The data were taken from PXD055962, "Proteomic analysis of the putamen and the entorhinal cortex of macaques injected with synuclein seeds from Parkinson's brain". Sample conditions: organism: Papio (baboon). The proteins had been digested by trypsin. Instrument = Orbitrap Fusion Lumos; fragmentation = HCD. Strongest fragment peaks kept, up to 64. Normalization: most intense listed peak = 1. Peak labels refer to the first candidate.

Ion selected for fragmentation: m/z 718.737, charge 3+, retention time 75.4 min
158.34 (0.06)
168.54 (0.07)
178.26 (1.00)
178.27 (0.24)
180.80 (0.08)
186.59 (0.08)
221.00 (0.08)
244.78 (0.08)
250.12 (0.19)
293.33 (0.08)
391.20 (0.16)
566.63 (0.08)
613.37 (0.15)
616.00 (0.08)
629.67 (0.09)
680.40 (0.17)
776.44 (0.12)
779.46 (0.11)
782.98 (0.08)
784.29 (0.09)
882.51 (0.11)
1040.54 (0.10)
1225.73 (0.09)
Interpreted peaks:
y6	680.40
y11	1225.73
y11++	613.37
y13++ +YY	776.44
y15++ +LV	882.51
b3 +NYL	391.20
a2	250.12
Best hit: NYLLVYYPHIVVPPLPEK, highly likely, 90%
Mods: none; Molecular formula: C107H160N22O25; Theoretical neutral mass: 2153.1925 Da; Explained intensity: 29%; Bonds covered: 4 of 17; Protein: Sorting nexin-4 (SNX4, A0A096MZ19); Position in protein: 115-132; Residues the ladder does not order: N1-L3, L4-V5, P8-V12, P13-K18